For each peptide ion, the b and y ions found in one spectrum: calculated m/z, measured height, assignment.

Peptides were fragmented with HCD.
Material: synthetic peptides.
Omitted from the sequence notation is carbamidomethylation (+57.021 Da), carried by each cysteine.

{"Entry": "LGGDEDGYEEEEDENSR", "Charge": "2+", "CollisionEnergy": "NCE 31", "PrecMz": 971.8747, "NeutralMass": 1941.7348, "x": [171.113, 175.119, 228.134, 262.151, 343.161, 376.194, 472.204, 505.237, 587.231, 620.263, 749.306, 878.349, 1007.391, 1136.434, 1299.497, 1356.519, 1471.546, 1600.588, 1772.637, 1829.658], "rel_int": [10, 8, 7, 8, 18, 15, 6, 32, 11, 27, 29, 50, 74, 100, 38, 83, 40, 9, 7, 6], "assignment": ["b2", "y1", "b3", "y2", "b4", "y3", "b5", "y4", "b6", "y5", "y6", "y7", "y8", "y9", "y10", "y11", "y12", "y13", "y15", "y16"]}

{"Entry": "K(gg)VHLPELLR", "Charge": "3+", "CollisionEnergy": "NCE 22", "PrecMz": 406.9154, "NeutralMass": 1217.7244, "x": [175.119, 201.147, 240.140, 288.203, 296.682, 314.195, 342.214, 345.208, 370.737, 401.287, 409.730, 439.266, 466.272, 479.272, 488.801, 530.330, 592.357, 627.382, 740.466, 818.452, 877.525], "rel_int": [3, 1, 11, 7, 14, 97, 2, 2, 13, 15, 5, 21, 1, 47, 8, 11, 21, 100, 7, 1, 3], "assignment": ["y1", "y3^2", "b3^2", "y2", "b4^2", "y5^2", "b2", "b5^2", "y6^2", "y3", "b6^2", "y7^2", "b7^2", "b3", "y8^2", "y4", "b4", "y5", "y6", "b6", "y7"]}

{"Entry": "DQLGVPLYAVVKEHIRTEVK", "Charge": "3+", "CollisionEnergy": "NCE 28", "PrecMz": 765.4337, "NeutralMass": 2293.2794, "x": [147.113, 244.093, 357.177, 414.198, 513.267, 632.373, 745.457, 786.449, 882.516, 891.517, 941.051, 960.539, 969.562, 1011.558, 1026.104, 1139.653, 1238.722], "rel_int": [2, 43, 7, 13, 6, 2, 1, 4, 5, 100, 7, 1, 46, 2, 33, 2, 2], "assignment": ["y1", "b2", "b3", "b4", "b5", "y5", "y6", "y13^2", "y7", "y15^2", "y16^2", "b17^2", "y17^2", "y8", "y18^2", "y9", "y10"]}

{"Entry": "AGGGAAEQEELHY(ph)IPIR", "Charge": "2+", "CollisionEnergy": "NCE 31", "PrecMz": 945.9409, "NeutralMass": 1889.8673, "x": [175.119, 186.087, 243.109, 288.203, 314.146, 385.183, 385.256, 498.340, 514.226, 642.284, 689.332, 741.370, 753.853, 771.327, 789.372, 824.890, 853.401, 878.428, 881.912, 900.369, 910.422, 991.512, 1013.453, 1120.555, 1150.512, 1249.598, 1377.656, 1393.542, 1506.626, 1577.736, 1716.763], "rel_int": [23, 1, 14, 2, 20, 14, 100, 35, 13, 8, 5, 51, 13, 8, 27, 14, 11, 78, 24, 10, 10, 40, 7, 20, 17, 21, 5, 23, 27, 10, 2], "assignment": ["y1", "b3", "b4", "y2", "b5", "b6", "y3", "y4", "b7", "b8", "y10^2", "y5", "y11^2", "b9", "y12^2", "y13^2", "y14^2", "y6", "y15^2", "b10", "y16^2", "y7", "b11", "y8", "b12", "y9", "y10", "b13", "b14", "y12", "b16"]}

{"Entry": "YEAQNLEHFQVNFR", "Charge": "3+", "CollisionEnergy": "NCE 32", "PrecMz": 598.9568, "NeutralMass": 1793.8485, "x": [175.119, 293.113, 322.187, 364.150, 436.230, 474.246, 535.299, 538.767, 595.309, 652.331, 663.357, 716.360, 751.879, 810.426, 816.400, 947.485, 1076.527, 1189.611, 1303.654], "rel_int": [6, 49, 4, 7, 14, 19, 13, 7, 10, 30, 24, 9, 100, 36, 30, 38, 26, 7, 8], "assignment": ["y1", "b2", "y2", "b3", "y3", "y7^2", "y4", "y8^2", "y9^2", "y10^2", "y5", "y11^2", "y12^2", "y6", "y13^2", "y7", "y8", "y9", "y10"]}

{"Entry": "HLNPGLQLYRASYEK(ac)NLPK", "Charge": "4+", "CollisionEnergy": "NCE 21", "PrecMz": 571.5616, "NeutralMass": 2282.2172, "x": [147.113, 231.627, 244.166, 260.137, 316.679, 357.250, 365.193, 380.709, 437.251, 467.256, 508.612, 519.267, 551.298, 588.993, 624.341, 632.352, 640.351, 641.398, 675.867, 680.694, 705.872, 757.399, 760.410, 762.414, 770.441, 821.920, 826.444, 882.986, 963.995, 1263.696], "rel_int": [3, 3, 9, 24, 30, 2, 15, 9, 6, 3, 2, 72, 13, 9, 4, 28, 9, 8, 3, 9, 62, 9, 18, 100, 4, 4, 91, 8, 3, 2], "assignment": ["y1", "b4^2", "y2", "b5^2", "b6^2", "y3", "b3", "b7^2", "b8^2", "y7^2", "y12^3", "b5", "y13^3", "y14^3", "y10^2", "b6", "y16^3", "y5", "b12^2", "b17^3", "y11^2", "b13^2", "b7", "y12^2", "y6", "b14^2", "y13^2", "y14^2", "b16^2", "b11"]}

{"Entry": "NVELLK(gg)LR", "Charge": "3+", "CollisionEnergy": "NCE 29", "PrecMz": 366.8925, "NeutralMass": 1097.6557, "x": [175.119, 214.119, 265.674, 288.203, 322.216, 343.161, 378.758, 456.245, 530.341, 643.425, 756.509, 885.552], "rel_int": [46, 23, 4, 100, 15, 26, 5, 6, 78, 54, 15, 6], "assignment": ["y1", "b2", "y3^2", "y2", "y4^2", "b3", "y5^2", "b4", "y3", "y4", "y5", "y6"]}